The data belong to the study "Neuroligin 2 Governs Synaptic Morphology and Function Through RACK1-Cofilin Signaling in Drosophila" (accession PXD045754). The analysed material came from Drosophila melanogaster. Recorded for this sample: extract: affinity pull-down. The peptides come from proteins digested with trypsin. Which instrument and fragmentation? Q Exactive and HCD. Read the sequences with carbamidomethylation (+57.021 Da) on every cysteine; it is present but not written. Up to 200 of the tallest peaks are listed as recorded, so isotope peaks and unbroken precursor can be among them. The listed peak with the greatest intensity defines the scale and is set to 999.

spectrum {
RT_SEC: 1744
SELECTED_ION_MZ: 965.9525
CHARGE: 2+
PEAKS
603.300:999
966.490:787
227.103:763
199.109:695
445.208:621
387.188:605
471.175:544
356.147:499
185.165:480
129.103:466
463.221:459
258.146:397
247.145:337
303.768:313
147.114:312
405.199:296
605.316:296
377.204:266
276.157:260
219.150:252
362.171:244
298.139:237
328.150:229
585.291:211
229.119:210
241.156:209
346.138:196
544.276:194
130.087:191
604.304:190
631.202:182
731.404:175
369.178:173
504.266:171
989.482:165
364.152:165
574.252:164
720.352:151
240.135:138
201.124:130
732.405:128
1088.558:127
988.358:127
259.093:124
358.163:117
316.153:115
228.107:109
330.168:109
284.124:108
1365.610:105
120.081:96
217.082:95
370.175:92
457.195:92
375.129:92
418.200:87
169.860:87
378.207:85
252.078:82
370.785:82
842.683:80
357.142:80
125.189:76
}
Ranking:
#1 VLPEEDCVEEKPETEK (90%)
Elemental formula: C81H131N19O33S
Precursor error: +1.4 ppm
Backbone bonds with an ion: 7 of 15
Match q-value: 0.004
Neutral mass: 1929.890 Da
Residues the ladder does not order: V1-C7, P12-E13
Ion assignments:
y1: 147.11
y2: 276.16
y3: 377.20
y5: 603.30
y6: 731.40
y8: 989.48
y9: 1088.56
y1-H2O: 129.10
y1-NH3: 130.09
y2-H2O: 258.15
y5-H2O: 585.29
a2: 185.17
int PET: 328.15
int PEE: 356.15
int VEE: 358.16
int EEK-H2O: 369.18
int EEK: 387.19
int PETE: 457.20
int PEED: 471.18
int PEEDC: 631.20
y3 13C: 378.21
y5 13C: 604.30
y6 13C: 732.41